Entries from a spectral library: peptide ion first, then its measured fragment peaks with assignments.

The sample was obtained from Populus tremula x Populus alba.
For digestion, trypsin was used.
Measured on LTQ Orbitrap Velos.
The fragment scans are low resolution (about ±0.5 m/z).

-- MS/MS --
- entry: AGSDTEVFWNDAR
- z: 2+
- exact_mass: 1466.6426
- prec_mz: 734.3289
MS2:
808.43 100 (y6)
661.41 70 (y5)
809.47 44 (y6 M+1)
907.53 38 (y7)
660.46 34 (b7)
699.97 30
642.32 29 (b7-H2O)
702.31 26
662.54 25 (y5 M+1)
703.13 25
908.55 24 (y7 M+1)
694.70 22
698.02 21
918.29 19
475.29 19 (y4)
789.47 16 (b8-H2O)
919.35 14
543.27 11 (b6-H2O)
1036.58 11 (y8)
246.10 10 (y2)
975.57 10 (b9-H2O)
993.58 10 (b9)
561.32 10 (b6)
523.47 9
807.48 9 (b8)
1137.70 9 (y9)
586.08 8
498.30 7
1037.59 6 (y8 M+1)
790.51 6
361.20 6 (y3)
506.32 5
514.18 5
811.71 5
414.27 5 (b5-H2O)
1252.93 5
886.28 5
448.04 5
1109.73 5
1038.72 5
1222.69 4 (b11)
976.58 4 (b9-H2O M+1)
848.46 4
994.46 4 (b9 M+1)
909.89 4
970.56 4
469.27 4
476.32 4 (y4 M+1)
432.15 4 (b5)
276.19 4
832.77 4
974.64 3
1204.72 3 (b11-H2O)
331.13 3 (b4)
1224.86 3
982.11 3
1138.74 3 (y9 M+1)
1205.69 3
359.27 3
389.18 3
413.15 3
1206.73 3
350.23 3
379.11 3
Match confidence: 99%